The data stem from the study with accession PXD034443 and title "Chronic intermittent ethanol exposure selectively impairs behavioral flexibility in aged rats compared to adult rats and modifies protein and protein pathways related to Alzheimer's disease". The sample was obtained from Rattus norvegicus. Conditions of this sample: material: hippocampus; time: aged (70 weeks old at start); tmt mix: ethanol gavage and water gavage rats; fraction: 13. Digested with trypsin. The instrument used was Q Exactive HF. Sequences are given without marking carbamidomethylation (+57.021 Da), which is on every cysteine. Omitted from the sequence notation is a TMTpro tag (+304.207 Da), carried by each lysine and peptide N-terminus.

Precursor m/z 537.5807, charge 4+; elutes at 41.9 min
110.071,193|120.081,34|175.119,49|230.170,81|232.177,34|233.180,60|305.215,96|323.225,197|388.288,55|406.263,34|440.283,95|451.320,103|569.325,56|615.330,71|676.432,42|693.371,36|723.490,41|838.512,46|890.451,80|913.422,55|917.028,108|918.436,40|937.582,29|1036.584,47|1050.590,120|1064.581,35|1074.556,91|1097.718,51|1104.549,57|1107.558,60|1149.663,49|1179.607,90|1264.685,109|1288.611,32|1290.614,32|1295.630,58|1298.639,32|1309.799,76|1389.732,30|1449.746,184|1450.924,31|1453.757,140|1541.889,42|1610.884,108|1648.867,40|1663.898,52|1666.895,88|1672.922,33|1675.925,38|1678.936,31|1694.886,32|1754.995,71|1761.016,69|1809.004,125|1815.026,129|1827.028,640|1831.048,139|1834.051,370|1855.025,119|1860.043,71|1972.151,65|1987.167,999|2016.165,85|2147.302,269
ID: TYLRPDVDKK
Posterior probability: 90%
Close rivals: nothing close
Chemical formula: C79[13C]21H166N18[15N]6O26 | Mass error: +0.2 ppm | Share of listed intensity explained: 15% | Bond coverage: 7 of 9 | Neutral mass: 2146.294 Da | Stretches of unproven order: L3-R4, P5-D6
Fragment ions:
110.071,193 "n/a"|120.081,34 "n/a"|175.119,49 "n/a"|230.170,81 "n/a"|232.177,34 "n/a"|233.180,60 "n/a"|305.215,96 "intact tag"|323.225,197 "n/a"|388.288,55 "n/a"|406.263,34 "b1"|440.283,95 "n/a"|451.320,103 "y1"|569.325,56 "b2"|615.330,71 "n/a"|676.432,42 "n/a"|693.371,36 "n/a"|723.490,41 "n/a"|838.512,46 "b4"|890.451,80 "n/a"|913.422,55 "n/a"|917.028,108 "n/a"|918.436,40 "n/a"|937.582,29 "n/a"|1036.584,47 "n/a"|1050.590,120 "b6"|1064.581,35 "n/a"|1074.556,91 "n/a"|1097.718,51 "y4"|1104.549,57 "n/a"|1107.558,60 "n/a"|1149.663,49 "b7"|1179.607,90 "n/a"|1264.685,109 "b8"|1288.611,32 "n/a"|1290.614,32 "n/a"|1295.630,58 "n/a"|1298.639,32 "n/a"|1309.799,76 "y6"|1389.732,30 "n/a"|1449.746,184 "n/a"|1450.924,31 "n/a"|1453.757,140 "n/a"|1541.889,42 "n/a"|1610.884,108 "n/a"|1648.867,40 "n/a"|1663.898,52 "n/a"|1666.895,88 "n/a"|1672.922,33 "n/a"|1675.925,38 "n/a"|1678.936,31 "n/a"|1694.886,32 "n/a"|1754.995,71 "n/a"|1761.016,69 "n/a"|1809.004,125 "n/a"|1815.026,129 "n/a"|1827.028,640 "n/a"|1831.048,139 "n/a"|1834.051,370 "n/a"|1855.025,119 "n/a"|1860.043,71 "n/a"|1972.151,65 "n/a"|1987.167,999 "n/a"|2016.165,85 "n/a"|2147.302,269 "precursor"